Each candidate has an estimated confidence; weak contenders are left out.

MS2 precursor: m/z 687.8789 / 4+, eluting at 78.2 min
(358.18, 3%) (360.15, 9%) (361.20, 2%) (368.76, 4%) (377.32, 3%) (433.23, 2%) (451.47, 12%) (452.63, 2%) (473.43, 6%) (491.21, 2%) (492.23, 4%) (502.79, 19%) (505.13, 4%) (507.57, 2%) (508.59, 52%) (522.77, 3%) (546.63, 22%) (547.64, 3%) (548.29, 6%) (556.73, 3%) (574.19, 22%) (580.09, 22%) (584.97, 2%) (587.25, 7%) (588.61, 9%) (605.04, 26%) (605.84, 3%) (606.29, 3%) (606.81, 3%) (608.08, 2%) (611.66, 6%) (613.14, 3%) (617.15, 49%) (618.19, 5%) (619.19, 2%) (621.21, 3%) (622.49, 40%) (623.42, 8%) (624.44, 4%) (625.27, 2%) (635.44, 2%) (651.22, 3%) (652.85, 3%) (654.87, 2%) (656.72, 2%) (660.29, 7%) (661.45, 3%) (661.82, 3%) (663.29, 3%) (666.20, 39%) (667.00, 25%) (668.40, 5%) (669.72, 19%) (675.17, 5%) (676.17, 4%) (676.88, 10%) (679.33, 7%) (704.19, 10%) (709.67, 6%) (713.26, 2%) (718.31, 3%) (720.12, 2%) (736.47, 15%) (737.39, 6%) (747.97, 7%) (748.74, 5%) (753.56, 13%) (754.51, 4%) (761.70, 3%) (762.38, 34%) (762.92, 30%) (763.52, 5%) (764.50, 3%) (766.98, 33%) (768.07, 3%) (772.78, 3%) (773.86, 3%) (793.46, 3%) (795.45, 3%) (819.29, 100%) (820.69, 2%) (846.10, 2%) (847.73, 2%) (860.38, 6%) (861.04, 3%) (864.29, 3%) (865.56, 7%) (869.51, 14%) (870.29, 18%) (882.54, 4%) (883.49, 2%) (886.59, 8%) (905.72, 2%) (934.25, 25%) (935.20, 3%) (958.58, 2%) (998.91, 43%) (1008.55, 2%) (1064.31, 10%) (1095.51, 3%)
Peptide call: (tmtpro)-AEVGK(tmtpro)DESVITEEMNGK(tmtpro) [99%]
PTMs: a TMTpro tag on the N-terminus, a TMTpro tag on K5 and a TMTpro tag on K17 | Molecular formula: C99[13C]21H201N23[15N]6O40S | Calculated monoisotopic mass: 2747.4833 Da | Mass error: +1.2 ppm | Source protein: Band 4.1-like protein 2 (Epb41l2, O70318) | Residues: 679-695
Peaks accounted for: 819.29 (b10^2) | 508.59 (y2) | 998.91 (b13^2) | 622.49 (y3) | 762.38 (b9^2) | 605.04 (b6^2 or y8-NH3^2) | 934.25 (b12^2) | 669.72 (b7^2) | 736.47 (y4-NH3) | 869.51 (b11^2) | 753.56 (y4) | 451.47 (y1) | 704.19 (b8-H2O^2) | 1064.31 (b14^2 or y14-H2O^2) | 623.42 (y3 isotope) | 737.39 (y4-NH3 isotope) | 754.51 (y4 isotope) | 882.54 (y5) | 883.49 (y5 isotope) | 452.63 (y1 isotope)

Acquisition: The sample was taken from Mus musculus. Cleavage enzyme: trypsin. Instrument: Orbitrap Eclipse; fragmentation: CID. The fragment scans are low resolution (about ±0.5 m/z).